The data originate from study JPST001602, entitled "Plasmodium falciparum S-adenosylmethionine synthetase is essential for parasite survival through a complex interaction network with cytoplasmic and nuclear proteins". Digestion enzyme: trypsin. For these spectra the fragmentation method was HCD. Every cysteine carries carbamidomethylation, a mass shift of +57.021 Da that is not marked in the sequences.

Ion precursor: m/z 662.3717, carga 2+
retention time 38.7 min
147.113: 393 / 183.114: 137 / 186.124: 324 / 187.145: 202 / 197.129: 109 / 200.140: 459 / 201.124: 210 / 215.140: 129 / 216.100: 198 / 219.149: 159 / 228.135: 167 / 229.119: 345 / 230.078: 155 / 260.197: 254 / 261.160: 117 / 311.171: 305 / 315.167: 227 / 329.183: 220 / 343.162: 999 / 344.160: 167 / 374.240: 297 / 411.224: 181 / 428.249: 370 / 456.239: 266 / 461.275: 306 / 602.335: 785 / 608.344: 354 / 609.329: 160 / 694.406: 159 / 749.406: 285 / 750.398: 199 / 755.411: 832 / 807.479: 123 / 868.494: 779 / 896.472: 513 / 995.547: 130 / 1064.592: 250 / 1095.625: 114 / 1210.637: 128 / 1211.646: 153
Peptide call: IDNIIFFSNLK [99%]
Chemical formula: C63H98N14O17
Precursor mass error: +4.1 ppm
Explained intensity: 54%
Bond coverage: 10 of 10
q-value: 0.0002
Measured neutral mass: 1322.729 Da
Order not fixed by the main ion series: none
Fragment annotation:
147.113: 393 y1 / 183.114: 137 none / 186.124: 324 none / 187.145: 202 none / 197.129: 109 none / 200.140: 459 NI-CO internal / 201.124: 210 a2 / 215.140: 129 none / 216.100: 198 none / 219.149: 159 none / 228.135: 167 NI internal / 229.119: 345 b2 / 230.078: 155 DN internal / 260.197: 254 y2 / 261.160: 117 IF internal / 311.171: 305 none / 315.167: 227 a3 / 329.183: 220 none / 343.162: 999 b3 / 344.160: 167 none / 374.240: 297 y3 / 411.224: 181 none / 428.249: 370 none / 456.239: 266 none / 461.275: 306 y4 / 602.335: 785 none / 608.344: 354 y5 / 609.329: 160 none / 694.406: 159 none / 749.406: 285 none / 750.398: 199 none / 755.411: 832 y6 / 807.479: 123 none / 868.494: 779 y7 / 896.472: 513 none / 995.547: 130 none / 1064.592: 250 none / 1095.625: 114 y9 / 1210.637: 128 y10 / 1211.646: 153 y10 isotope
Another precursor seems to contribute: LTNVFFPMNIK (2+), giving b2 215.14 | b3 329.18 | b4 428.25 | y5 602.34 | y6 749.41 | y7 896.47 | y8 995.55